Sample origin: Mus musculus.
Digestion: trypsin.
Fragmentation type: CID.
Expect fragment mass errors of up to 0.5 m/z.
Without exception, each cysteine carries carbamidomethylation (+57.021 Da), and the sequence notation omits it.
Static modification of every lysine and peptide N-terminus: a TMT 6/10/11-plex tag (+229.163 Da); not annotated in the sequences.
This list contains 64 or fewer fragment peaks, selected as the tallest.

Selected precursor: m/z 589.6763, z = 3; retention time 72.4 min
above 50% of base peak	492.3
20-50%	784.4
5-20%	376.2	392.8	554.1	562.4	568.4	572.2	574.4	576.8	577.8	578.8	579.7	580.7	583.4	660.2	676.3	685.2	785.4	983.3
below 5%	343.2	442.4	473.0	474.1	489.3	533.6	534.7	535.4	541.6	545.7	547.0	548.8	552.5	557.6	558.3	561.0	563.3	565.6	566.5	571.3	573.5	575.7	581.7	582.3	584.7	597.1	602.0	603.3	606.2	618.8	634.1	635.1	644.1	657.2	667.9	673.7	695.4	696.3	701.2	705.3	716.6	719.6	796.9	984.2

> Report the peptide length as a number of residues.
15 residues.

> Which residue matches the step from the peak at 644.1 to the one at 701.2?
Between the peaks lies a gap of 57.1, matching glycine (G), for which the residue mass is 57.0.

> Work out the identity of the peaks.
644.1 is y5; 701.2 is y6 +G; 983.3 is y9 +PQG; 492.3 is y9++; 541.6 is y10++ +V; 572.2 is b4; 685.2 is b5 +L; 784.4 is b6 +V; 392.8 is b6++; 562.4 is b10++; 554.1 is b4-H2O; 583.4 is parent-H2O+++; 785.4 is b6 M+1; 984.2 is y9 M+1

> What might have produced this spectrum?
AISALVPQGGPVLCR
Certainty: 99%
Could also be: none

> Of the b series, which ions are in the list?
b4, b5, b6 and b10.